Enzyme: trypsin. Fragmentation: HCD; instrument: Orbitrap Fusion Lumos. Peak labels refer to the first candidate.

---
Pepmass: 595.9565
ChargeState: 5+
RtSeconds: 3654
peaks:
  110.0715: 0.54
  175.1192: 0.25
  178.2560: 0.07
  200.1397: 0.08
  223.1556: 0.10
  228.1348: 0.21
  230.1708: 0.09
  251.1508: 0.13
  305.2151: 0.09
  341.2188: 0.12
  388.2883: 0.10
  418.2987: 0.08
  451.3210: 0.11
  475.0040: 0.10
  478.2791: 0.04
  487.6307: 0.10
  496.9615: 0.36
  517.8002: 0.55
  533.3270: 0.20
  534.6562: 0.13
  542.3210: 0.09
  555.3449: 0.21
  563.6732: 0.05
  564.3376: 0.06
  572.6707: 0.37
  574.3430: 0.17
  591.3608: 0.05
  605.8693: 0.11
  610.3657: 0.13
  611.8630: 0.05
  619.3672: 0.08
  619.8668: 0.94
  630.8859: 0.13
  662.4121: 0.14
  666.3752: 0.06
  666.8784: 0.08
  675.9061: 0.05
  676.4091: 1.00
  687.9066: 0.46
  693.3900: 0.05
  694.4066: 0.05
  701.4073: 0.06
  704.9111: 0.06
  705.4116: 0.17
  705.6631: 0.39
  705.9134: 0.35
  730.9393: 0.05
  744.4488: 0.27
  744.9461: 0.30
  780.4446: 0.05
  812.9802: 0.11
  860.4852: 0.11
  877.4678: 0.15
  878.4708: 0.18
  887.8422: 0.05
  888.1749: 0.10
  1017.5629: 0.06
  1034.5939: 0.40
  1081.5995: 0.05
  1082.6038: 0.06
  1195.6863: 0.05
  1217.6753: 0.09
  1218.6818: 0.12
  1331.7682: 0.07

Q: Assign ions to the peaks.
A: 175.1192 y1; 1034.5939 y6; 517.8002 y6^2+; 574.3430 y7^2+; 630.8859 y8^2+; 687.9066 y9^2+; 744.4488 y10^2+; 812.9802 y11^2+; 542.3210 y11^3+; 418.2987 b1; 533.3270 b2; 555.3449 b5^2+; 619.8668 b6^2+; 676.4091 b7^2+; 744.9461 b8^2+; 496.9615 b8^3+; 534.6562 b9^3+; 572.6707 b10^3+; 610.3657 b11^3+; 1017.5629 y6-NH3; 200.1397 internal IN-CO; 223.1556 internal LH-CO; 228.1348 internal IN; 251.1508 internal LH; 341.2188 internal INL; 478.2791 internal LHIN; 860.4852 internal PSK[+304.2071]QD; 110.0715 imm H; 305.2151 whole tag

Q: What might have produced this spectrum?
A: [+304.2071]-LDSGK[+304.2071]ELHINLIPSK[+304.2071]QDR
ID confidence: very high

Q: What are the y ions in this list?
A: y1, y6, y7, y8, y9, y10 and y11.

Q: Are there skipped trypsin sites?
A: The missed-cleavage count is 2, with no cut after K5 and K15.